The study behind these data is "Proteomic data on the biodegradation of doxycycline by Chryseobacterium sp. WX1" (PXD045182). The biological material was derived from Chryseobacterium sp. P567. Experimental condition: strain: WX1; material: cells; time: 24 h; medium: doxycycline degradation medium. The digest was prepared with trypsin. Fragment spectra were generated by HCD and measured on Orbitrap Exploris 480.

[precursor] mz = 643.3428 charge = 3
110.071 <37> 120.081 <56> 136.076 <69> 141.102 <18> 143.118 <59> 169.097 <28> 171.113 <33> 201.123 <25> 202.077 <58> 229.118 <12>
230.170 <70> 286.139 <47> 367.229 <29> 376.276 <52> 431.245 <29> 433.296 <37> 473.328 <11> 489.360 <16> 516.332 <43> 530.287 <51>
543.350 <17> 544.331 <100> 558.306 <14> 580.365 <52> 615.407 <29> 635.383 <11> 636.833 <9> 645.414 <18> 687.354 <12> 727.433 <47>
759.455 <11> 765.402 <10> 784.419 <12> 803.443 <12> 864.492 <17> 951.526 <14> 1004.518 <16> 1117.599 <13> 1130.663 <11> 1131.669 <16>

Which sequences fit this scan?
* GLDLGVTTGYSHFFGK[+229.1629] (confidence 99%)

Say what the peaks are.
110.071 [immonium H], 120.081 [immonium F], 136.076 [immonium Y], 143.118 [a2], 171.113 [b2], 201.123 [internal VT], 229.118 [internal LD], 230.170 [cleaved tag], 286.139 [b3], 376.276 [y1], 433.296 [y2], 580.365 [y3], 636.833 [y9(2+)], 687.354 [y10(2+)], 727.433 [y4], 765.402 [y12(2+)], 864.492 [y5], 951.526 [y6]

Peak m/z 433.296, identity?
The annotation at m/z 433.296 is y2, which stands for the last 2 residues (GK), charge 1+.

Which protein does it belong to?
Uncharacterized protein (EG352_04360, A0A1Z3W0X0, Chryseobacterium indologenes), residues 57 to 72; number of other genes with the same peptide: 1.

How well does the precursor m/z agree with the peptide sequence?
Since the calculated m/z is 643.3420, the error works out to +1.2 ppm.

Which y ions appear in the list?
y1, y2, y3, y4, y5, y6, y9, y10 and y12.